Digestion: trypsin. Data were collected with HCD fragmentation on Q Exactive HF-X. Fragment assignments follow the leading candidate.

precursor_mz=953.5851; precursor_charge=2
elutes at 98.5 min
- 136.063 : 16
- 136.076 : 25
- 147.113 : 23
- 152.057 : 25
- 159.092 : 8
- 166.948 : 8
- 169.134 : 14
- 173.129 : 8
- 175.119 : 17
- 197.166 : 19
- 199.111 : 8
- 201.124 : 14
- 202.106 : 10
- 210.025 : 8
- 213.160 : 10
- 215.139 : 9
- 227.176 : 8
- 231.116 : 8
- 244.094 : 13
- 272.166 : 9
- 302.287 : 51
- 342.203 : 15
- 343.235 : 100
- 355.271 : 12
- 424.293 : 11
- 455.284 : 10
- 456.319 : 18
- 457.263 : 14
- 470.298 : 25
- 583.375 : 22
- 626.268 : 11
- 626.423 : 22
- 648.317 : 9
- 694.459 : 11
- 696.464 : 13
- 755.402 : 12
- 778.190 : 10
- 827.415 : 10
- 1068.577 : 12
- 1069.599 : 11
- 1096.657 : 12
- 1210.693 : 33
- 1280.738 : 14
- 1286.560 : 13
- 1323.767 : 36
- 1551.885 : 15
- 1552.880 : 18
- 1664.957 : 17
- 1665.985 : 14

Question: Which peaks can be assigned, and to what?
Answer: 147.113 y1 | 213.160 LV internal | 227.176 II internal | 244.094 NE internal | 342.203 IID internal | 343.235 y3 | 355.271 b3 | 455.284 IIDI internal | 456.319 y4 | 470.298 b4 | 583.375 b5 | 626.423 y6 | 696.464 b6 | 1068.577 b9 | 1096.657 y10 | 1210.693 y11 | 1280.738 b11 | 1323.767 y12 | 1551.885 y14 | 1552.880 y14 isotope | 1664.957 y15

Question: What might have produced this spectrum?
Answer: KIIDILNEELVGLLPVK
Assignment confidence: almost certain, 99%
Competing matches: none close

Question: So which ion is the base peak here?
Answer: mz=343.235; ion=y3; description=the last 3 residues (PVK), charge 1+

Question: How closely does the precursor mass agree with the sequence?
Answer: The error is +0.3 ppm relative to the theoretical m/z of 953.5848.

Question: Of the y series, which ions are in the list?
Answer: y1, y3, y4, y6, y10, y11, y12, y14 and y15.